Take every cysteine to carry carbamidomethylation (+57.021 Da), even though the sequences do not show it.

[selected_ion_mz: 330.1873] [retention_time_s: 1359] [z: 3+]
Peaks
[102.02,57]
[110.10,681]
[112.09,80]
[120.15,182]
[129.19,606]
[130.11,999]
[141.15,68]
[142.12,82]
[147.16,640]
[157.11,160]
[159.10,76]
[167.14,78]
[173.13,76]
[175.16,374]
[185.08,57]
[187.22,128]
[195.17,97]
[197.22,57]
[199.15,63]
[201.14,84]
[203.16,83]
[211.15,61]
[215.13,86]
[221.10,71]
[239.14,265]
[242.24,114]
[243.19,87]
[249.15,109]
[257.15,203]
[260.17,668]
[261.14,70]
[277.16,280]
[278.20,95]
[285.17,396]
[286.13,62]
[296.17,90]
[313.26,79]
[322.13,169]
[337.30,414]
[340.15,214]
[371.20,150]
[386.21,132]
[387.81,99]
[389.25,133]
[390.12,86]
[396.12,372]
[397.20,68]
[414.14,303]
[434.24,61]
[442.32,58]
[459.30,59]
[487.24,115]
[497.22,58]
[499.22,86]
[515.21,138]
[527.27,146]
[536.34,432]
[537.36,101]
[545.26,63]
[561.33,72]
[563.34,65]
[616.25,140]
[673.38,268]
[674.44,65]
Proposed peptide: CVINELLK, 70%
Fragment assignments:
260.17	y2 or b2
147.16	y1
129.19	y1-H2O
616.25	b5 or y5
187.22	y3^2+ or b3^2+
487.24	b4

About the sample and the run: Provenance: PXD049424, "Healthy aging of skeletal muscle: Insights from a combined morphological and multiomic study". The analysed material came from Homo sapiens. The sample: material: skeletal muscle biopsy; clinical group: healthy (no neuromuscular disorder); extract: whole tissue protein lysate, tryptic digest. Cleaved with trypsin. Acquisition details: instrument Orbitrap Fusion Lumos, fragmentation HCD. Fragment masses are of low resolution, good to about 0.5 m/z.